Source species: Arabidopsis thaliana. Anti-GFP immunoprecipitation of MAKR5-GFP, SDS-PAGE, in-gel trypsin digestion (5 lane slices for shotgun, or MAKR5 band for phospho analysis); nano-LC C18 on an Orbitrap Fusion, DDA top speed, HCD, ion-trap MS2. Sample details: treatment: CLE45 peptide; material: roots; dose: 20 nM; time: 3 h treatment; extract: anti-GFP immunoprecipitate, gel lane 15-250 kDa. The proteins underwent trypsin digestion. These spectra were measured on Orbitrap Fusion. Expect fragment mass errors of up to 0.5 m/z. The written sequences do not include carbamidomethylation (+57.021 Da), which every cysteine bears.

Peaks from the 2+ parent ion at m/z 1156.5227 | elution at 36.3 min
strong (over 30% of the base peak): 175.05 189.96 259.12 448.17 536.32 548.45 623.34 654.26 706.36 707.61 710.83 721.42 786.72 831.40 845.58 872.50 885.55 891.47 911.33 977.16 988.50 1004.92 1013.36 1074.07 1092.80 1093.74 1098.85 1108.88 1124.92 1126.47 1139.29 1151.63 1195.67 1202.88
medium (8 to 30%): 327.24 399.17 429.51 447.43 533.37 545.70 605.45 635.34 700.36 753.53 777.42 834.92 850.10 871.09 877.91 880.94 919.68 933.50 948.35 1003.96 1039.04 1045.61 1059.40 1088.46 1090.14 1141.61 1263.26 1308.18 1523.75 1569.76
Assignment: [Acetyl]-M[Oxidation]EEITDGVNNM[Oxidation]NLATDSQKK
Probability correct: 0.90
Alternative assignments: none found
Modified residues: acetylation on the N-terminus, oxidation on M1 and oxidation on M11 | Chemical formula: C92H154N26O39S2 | Explained intensity: 15% | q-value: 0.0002
Annotation:
b1 189.96
b3 448.17
a4 533.37
y5 605.45
y6 706.36
y7 or b6 777.42
b8 933.50
y10 1151.63